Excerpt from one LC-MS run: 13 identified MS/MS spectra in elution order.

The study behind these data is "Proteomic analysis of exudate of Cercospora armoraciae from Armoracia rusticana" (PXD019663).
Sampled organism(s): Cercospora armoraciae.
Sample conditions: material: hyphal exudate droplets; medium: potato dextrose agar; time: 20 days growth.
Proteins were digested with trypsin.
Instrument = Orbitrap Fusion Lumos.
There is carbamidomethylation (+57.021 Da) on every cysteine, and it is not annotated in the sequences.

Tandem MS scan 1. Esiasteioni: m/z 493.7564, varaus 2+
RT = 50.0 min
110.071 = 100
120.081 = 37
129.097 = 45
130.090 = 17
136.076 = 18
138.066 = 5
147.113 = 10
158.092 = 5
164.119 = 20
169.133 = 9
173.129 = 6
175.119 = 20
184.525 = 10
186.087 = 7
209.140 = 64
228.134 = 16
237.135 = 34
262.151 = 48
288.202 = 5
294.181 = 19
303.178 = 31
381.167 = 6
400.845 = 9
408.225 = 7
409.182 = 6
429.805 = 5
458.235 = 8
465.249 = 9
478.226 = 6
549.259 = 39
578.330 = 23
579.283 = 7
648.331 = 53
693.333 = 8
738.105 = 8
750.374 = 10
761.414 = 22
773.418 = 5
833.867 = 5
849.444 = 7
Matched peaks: 110.071 = Imm-H, 209.140 = a2, 120.081 = Imm-F, 237.135 = b2, 578.330 = y5, 294.181 = y2, 147.113 = y1, 750.374 = y7, 465.249 = y4, 693.333 = b7, 849.444 = y8, 408.225 = y3, 579.283 = b6, 409.182 = b4
Likeliest peptide: HVGDLGNFK [99%]
Chemical formula: C44H67N13O13; Error: +0.1 ppm; Bonds covered: 7 of 8; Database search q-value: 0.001; Precursor neutral mass: 985.498 Da; Residues the ladder does not order: G3-D4

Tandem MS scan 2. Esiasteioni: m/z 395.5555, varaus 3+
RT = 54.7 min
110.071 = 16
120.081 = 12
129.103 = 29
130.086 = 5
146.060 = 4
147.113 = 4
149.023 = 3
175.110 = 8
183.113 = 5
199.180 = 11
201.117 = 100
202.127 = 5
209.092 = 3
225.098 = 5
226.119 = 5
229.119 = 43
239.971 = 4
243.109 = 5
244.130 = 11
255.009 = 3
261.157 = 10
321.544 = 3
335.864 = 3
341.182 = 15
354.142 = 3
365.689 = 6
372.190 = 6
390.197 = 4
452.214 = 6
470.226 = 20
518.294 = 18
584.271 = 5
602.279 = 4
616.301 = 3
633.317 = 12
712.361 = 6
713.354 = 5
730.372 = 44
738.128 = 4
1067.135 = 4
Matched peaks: 730.372 = y6, 229.119 = b2, 129.103 = y1-H2O, 470.226 = internal PDKE, 518.294 = y4, 341.182 = internal PDK, 633.317 = y5, 244.130 = y2-NH3, 261.157 = y2, 365.689 = y6 2+, 712.361 = y6-H2O, 372.190 = y3-H2O, 713.354 = y6-NH3, 584.271 = internal PDKEN, 130.086 = y1-NH3, 390.197 = y3, 147.113 = y1, 616.301 = y5-NH3
Likeliest peptide: IDIIPDKENK [99%]
Chemical formula: C52H89N13O18; Error: -0.2 ppm; Bonds covered: 7 of 9; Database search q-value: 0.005; Precursor neutral mass: 1183.645 Da; Residues the ladder does not order: I1-D2

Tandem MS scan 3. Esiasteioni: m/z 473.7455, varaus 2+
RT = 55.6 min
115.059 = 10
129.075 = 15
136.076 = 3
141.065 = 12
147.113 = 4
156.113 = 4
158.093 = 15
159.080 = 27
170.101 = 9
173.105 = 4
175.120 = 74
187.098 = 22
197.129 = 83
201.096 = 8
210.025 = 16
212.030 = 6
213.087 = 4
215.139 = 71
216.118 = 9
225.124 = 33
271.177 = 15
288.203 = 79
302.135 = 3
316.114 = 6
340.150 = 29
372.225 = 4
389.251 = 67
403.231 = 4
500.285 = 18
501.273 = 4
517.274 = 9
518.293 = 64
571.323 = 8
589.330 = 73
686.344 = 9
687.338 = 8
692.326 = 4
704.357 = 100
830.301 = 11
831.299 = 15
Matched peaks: 704.357 = y6, 288.203 = y2, 175.120 = y1, 589.330 = y5, 215.139 = a2, 389.251 = y3, 518.293 = y4, 225.124 = b2-H2O, 340.150 = b3-H2O, 500.285 = y4-H2O, 158.093 = y1-NH3, 271.177 = y2-NH3, 686.344 = y6-H2O, 687.338 = y6-NH3, 571.323 = y5-H2O, 316.114 = internal DAE, 372.225 = y3-NH3, 302.135 = internal AET
Likeliest peptide: ELDAETLR [99%]
Chemical formula: C39H67N11O16; Error: -0.3 ppm; Bonds covered: 6 of 7; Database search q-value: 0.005; Precursor neutral mass: 945.476 Da; Residues the ladder does not order: E1-L2

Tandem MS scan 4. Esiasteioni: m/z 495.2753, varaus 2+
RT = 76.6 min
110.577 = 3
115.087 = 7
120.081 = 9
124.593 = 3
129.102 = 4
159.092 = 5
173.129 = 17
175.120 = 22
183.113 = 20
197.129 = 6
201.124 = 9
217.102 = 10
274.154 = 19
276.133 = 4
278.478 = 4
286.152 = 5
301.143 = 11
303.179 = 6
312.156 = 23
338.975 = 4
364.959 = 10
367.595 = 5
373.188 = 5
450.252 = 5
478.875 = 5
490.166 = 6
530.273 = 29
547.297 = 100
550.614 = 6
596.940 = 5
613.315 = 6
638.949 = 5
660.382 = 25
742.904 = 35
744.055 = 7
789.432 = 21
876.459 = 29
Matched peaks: 547.297 = y4, 876.459 = y7, 530.273 = y4-NH3, 660.382 = y5, 312.156 = b3-H2O, 175.120 = y1, 789.432 = y6, 183.113 = b2-H2O, 274.154 = y4 2+, 173.129 = a2, 201.124 = b2, 120.081 = Imm-F, 303.179 = y2, 373.188 = internal PFQ, 450.252 = y3, 286.152 = y2-NH3
Likeliest peptide: LSELPFQR [99%]
Chemical formula: C45H72N12O13; Error: +1.9 ppm; Bonds covered: 7 of 7; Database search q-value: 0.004; Precursor neutral mass: 988.536 Da; Residues the ladder does not order: none

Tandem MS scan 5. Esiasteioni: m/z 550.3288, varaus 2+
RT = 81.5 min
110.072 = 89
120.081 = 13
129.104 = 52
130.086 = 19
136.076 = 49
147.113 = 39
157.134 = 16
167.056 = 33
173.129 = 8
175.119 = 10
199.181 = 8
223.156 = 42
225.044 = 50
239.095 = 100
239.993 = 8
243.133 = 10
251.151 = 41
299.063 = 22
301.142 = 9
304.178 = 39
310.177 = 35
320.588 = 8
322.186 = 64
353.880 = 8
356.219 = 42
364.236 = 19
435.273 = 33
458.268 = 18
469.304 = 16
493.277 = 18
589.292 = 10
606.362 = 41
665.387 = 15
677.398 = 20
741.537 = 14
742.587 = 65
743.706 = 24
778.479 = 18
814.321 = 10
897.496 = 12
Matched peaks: 110.072 = Imm-H, 322.186 = b3, 129.104 = y1-H2O, 136.076 = Imm-Y, 356.219 = internal IIE, 304.178 = b3-H2O, 147.113 = y1, 310.177 = y2, 435.273 = b4, 677.398 = b6, 130.086 = y1-NH3, 364.236 = internal LHI, 458.268 = y7 2+, 493.277 = internal HIIE, 778.479 = y6, 469.304 = internal IIEL, 157.134 = a2, 665.387 = y5
Likeliest peptide: ALHIIELYK [99%]
Chemical formula: C53H86N12O13; Error: -0.6 ppm; Bonds covered: 6 of 8; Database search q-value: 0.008; Precursor neutral mass: 1098.643 Da; Residues the ladder does not order: A1-L2, I5-E6

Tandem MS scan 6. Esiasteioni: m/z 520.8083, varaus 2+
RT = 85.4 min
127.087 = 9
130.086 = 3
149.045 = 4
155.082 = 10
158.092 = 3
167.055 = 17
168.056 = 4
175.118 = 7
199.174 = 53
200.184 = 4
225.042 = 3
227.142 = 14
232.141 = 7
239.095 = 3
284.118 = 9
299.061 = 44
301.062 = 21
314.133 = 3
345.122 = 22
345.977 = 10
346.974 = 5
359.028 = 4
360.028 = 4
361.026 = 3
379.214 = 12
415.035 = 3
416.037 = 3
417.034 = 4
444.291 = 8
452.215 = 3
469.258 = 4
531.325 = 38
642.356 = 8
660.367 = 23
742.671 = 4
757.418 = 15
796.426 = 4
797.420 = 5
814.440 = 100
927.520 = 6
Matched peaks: 814.440 = y8, 531.325 = y5, 660.367 = y6, 757.418 = y7, 379.214 = y7 2+, 155.082 = internal GP, 127.087 = internal GP-CO, 642.356 = y6-H2O, 444.291 = y4, 232.141 = y2, 175.118 = y1, 927.520 = y9, 797.420 = y8-NH3, 796.426 = y8-H2O, 314.133 = internal PES, 158.092 = y1-NH3
Likeliest peptide: LIGPESVLGR [99%]
Chemical formula: C46H81N13O14; Error: -0.5 ppm; Bonds covered: 8 of 9; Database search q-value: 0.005; Precursor neutral mass: 1039.602 Da; Residues the ladder does not order: V7-L8

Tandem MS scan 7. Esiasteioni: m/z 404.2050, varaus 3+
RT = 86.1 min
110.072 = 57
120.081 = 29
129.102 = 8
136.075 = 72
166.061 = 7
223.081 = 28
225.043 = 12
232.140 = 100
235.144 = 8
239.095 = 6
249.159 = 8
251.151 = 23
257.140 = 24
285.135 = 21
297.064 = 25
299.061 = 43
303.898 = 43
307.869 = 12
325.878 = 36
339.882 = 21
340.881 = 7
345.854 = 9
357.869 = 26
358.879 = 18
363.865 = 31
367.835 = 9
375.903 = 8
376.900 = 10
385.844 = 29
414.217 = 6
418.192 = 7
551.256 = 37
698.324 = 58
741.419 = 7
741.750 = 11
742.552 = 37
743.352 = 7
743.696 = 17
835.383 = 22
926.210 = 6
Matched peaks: 232.140 = y2, 136.075 = Imm-Y, 698.324 = y6, 110.072 = Imm-H, 551.256 = y5, 120.081 = Imm-F, 257.140 = internal HF-CO, 251.151 = internal IH, 835.383 = y7, 285.135 = internal HF, 235.144 = a2, 418.192 = y7 2+
Likeliest peptide: VYIHFFGDGR [90%]
Chemical formula: C58H79N15O14; Error: +0.1 ppm; Bonds covered: 4 of 9; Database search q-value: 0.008; Precursor neutral mass: 1209.593 Da; Residues the ladder does not order: V1-I3, F6-D8, G9-R10

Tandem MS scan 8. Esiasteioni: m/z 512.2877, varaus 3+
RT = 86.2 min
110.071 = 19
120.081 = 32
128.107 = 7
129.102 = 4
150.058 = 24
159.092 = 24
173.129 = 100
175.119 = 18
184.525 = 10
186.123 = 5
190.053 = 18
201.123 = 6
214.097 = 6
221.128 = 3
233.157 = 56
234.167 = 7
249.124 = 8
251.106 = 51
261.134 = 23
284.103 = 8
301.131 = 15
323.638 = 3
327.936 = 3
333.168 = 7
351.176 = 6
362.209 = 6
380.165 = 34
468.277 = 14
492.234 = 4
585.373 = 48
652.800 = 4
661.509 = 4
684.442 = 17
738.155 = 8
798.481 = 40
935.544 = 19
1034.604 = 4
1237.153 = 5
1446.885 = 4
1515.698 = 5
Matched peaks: 173.129 = a2, 585.373 = y5, 798.481 = y7, 159.092 = Imm-W, 935.544 = y8, 110.071 = Imm-H, 175.119 = y1, 684.442 = y6, 301.131 = internal WN, 468.277 = y8 2+, 351.176 = internal NVH, 201.123 = b2, 1034.604 = y9
Likeliest peptide: TVWNVHNVPTLVR [98%]
Chemical formula: C70H111N21O18; Error: -0.2 ppm; Bonds covered: 7 of 12; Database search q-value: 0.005; Precursor neutral mass: 1533.841 Da; Residues the ladder does not order: T1-V2, W3-N4, P9-V12

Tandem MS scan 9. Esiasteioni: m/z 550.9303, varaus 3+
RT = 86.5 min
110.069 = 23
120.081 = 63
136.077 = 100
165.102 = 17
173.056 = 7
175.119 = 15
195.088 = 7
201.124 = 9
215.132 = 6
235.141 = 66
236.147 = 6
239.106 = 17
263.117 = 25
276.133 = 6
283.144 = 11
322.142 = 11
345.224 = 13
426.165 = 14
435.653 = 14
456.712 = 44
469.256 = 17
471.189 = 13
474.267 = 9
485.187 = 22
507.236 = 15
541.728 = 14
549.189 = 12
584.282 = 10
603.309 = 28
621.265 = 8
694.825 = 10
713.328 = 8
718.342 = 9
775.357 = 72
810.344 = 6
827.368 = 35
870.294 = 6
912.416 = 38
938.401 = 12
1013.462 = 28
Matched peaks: 136.077 = Imm-Y, 775.357 = y7, 120.081 = Imm-F, 456.712 = y8 2+, 912.416 = y8, 1013.462 = y9, 603.309 = y5, 110.069 = Imm-H, 175.119 = y1, 507.236 = y9 2+, 426.165 = internal YFD, 345.224 = y3, 694.825 = y12 2+, 474.267 = y4, 718.342 = y6, 195.088 = internal HG, 173.056 = internal GD
Likeliest peptide: VYFDITHGDEELGR [99%]
Chemical formula: C73H107N19O25; Error: +0.3 ppm; Bonds covered: 9 of 13; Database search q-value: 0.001; Precursor neutral mass: 1649.769 Da; Residues the ladder does not order: V1-Y2, F3-I5, L12-G13

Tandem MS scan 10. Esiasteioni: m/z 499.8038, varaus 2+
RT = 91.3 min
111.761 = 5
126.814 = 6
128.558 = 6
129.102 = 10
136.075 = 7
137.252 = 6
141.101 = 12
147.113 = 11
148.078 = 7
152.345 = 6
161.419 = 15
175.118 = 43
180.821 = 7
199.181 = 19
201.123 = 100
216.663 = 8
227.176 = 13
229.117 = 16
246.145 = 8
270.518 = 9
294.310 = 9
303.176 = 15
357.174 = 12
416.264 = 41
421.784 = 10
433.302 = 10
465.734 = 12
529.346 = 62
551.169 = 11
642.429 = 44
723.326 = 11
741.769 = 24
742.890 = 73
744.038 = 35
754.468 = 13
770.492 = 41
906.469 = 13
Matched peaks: 201.123 = a2, 529.346 = y4, 642.429 = y5, 175.118 = y1, 416.264 = y3, 770.492 = y6, 199.181 = internal LI-CO, 229.117 = b2, 303.176 = y2, 227.176 = internal LI, 357.174 = b3
Likeliest peptide: DLQLILQR [95%]
Chemical formula: C44H79N13O13; Error: +1.0 ppm; Bonds covered: 6 of 7; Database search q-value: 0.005; Precursor neutral mass: 997.593 Da; Residues the ladder does not order: D1-L2

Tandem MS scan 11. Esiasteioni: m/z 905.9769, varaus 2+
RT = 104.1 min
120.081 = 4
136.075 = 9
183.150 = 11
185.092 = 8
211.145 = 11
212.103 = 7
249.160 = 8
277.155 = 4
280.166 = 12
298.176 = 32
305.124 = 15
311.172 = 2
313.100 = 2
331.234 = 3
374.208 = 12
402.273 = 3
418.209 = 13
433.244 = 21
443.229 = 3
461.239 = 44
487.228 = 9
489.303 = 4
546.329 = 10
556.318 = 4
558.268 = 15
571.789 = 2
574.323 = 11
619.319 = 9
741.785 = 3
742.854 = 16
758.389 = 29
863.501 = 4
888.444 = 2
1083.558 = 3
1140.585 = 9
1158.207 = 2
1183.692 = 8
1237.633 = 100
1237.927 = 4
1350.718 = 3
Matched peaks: 1237.633 = y12, 461.239 = b4, 298.176 = b3, 758.389 = y7, 433.244 = a4, 280.166 = b3-H2O, 374.208 = internal PIY, 183.150 = internal PI-CO, 211.145 = internal PI, 574.323 = b5, 546.329 = a5, 1140.585 = y11, 619.319 = y12 2+, 136.075 = Imm-Y, 185.092 = b2, 249.160 = internal IY-CO, 212.103 = internal GPG, 120.081 = Imm-F, 556.318 = b5-H2O, 277.155 = internal IY, 1083.558 = y10, 1350.718 = y13, 443.229 = b4-H2O
Likeliest peptide: SPIYIPGPVEPQFGPGR [90%]
Chemical formula: C85H127N21O23; Error: -1.2 ppm; Bonds covered: 7 of 16; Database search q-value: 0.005; Precursor neutral mass: 1809.939 Da; Residues the ladder does not order: S1-P2, P8-E10, P11-R17

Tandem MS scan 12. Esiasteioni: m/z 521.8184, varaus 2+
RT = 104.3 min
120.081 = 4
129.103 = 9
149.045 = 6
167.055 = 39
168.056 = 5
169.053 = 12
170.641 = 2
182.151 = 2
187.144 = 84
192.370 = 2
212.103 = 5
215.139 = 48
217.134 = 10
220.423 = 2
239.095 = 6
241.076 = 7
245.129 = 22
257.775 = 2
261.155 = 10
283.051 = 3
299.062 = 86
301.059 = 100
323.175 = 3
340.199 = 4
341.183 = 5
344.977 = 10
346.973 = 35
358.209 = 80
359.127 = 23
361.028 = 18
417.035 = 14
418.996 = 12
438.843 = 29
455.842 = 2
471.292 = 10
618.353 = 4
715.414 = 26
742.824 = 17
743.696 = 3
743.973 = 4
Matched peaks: 187.144 = a2, 358.209 = y3, 215.139 = b2, 715.414 = y6, 261.155 = y2, 471.292 = y4, 129.103 = y1-H2O, 341.183 = y3-NH3, 340.199 = y3-H2O, 120.081 = Imm-F
Likeliest peptide: TLLPFLPNK [95%]
Chemical formula: C51H83N11O12; Error: -0.0 ppm; Bonds covered: 5 of 8; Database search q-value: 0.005; Precursor neutral mass: 1041.622 Da; Residues the ladder does not order: T1-L2, P4-F5, N8-K9

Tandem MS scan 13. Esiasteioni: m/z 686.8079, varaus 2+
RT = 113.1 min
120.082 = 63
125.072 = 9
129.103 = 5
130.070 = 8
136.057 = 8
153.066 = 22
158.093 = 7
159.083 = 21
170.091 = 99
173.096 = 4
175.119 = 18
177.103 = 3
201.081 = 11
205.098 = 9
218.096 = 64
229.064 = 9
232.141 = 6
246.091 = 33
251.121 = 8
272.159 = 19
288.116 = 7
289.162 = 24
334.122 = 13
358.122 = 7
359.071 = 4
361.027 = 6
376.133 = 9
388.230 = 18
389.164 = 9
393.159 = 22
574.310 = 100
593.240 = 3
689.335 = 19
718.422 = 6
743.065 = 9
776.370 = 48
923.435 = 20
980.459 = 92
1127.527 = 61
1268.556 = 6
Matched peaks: 574.310 = y5, 980.459 = y9, 218.096 = a2, 120.082 = Imm-F, 1127.527 = y10, 776.370 = y7, 246.091 = b2, 289.162 = y3, 393.159 = b3, 923.435 = y8, 689.335 = y6, 388.230 = y4, 175.119 = y1, 376.133 = b3-NH3, 229.064 = b2-NH3, 205.098 = internal FG, 158.093 = y1-NH3, 232.141 = y2, 177.103 = internal FG-CO
Likeliest peptide: NMFGFSDWVGGR [99%]
Chemical formula: C62H85N17O17S; Error: -1.3 ppm; Bonds covered: 10 of 11; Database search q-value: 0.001; Precursor neutral mass: 1371.601 Da; Residues the ladder does not order: N1-M2